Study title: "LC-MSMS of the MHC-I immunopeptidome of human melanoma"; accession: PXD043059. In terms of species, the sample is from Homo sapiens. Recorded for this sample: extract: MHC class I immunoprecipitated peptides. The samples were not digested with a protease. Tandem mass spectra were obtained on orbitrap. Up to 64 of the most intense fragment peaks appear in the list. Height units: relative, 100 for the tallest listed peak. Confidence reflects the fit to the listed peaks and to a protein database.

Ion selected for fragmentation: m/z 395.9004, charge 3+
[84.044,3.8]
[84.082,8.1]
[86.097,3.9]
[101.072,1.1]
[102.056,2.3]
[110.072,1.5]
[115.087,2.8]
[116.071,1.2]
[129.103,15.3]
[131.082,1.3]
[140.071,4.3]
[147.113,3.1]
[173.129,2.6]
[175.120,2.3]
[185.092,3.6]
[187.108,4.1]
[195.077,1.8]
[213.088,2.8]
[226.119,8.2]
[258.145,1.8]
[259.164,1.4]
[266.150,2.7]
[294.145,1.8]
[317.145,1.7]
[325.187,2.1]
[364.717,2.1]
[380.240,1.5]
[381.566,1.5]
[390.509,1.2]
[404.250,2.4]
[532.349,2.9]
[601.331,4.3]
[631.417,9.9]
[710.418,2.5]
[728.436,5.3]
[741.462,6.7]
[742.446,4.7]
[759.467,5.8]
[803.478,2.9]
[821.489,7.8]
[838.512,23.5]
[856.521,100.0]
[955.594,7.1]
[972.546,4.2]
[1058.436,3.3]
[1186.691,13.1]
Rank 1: ETVPQVKKEK
Est. probability: 99%
Formula: C52H92N14O17
Calculated monoisotopic mass: 1184.6765 Da
Explained intensity: 72%
Backbone bonds with an ion: 7 of 9
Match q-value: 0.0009
Organism: Homo sapiens
Stretches of unproven order: E1-T2, K8-E9
Peak identities:
[84.044,3.8] [imm. E-H2O]
[84.082,8.1] [imm. K-NH3]
[86.097,3.9] [n/a]
[101.072,1.1] [imm. Q]
[102.056,2.3] [a1]
[110.072,1.5] [n/a]
[115.087,2.8] [n/a]
[116.071,1.2] [n/a]
[129.103,15.3] [y1-H2O]
[131.082,1.3] [n/a]
[140.071,4.3] [n/a]
[147.113,3.1] [y1]
[173.129,2.6] [n/a]
[175.120,2.3] [n/a]
[185.092,3.6] [n/a]
[187.108,4.1] [n/a]
[195.077,1.8] [n/a]
[213.088,2.8] [b2-H2O]
[226.119,8.2] [internal PQ]
[258.145,1.8] [y2-H2O]
[259.164,1.4] [n/a]
[266.150,2.7] [n/a]
[294.145,1.8] [n/a]
[317.145,1.7] [n/a]
[325.187,2.1] [internal VPQ]
[364.717,2.1] [n/a]
[380.240,1.5] [y6++]
[381.566,1.5] [n/a]
[390.509,1.2] [n/a]
[404.250,2.4] [y3]
[532.349,2.9] [y4]
[601.331,4.3] [n/a]
[631.417,9.9] [y5]
[710.418,2.5] [internal PQVKKE]
[728.436,5.3] [n/a]
[741.462,6.7] [y6-H2O]
[742.446,4.7] [y6-NH3]
[759.467,5.8] [y6]
[803.478,2.9] [n/a]
[821.489,7.8] [n/a]
[838.512,23.5] [y7-H2O]
[856.521,100.0] [y7]
[955.594,7.1] [y8]
[972.546,4.2] [n/a]
[1058.436,3.3] [n/a]
[1186.691,13.1] [n/a]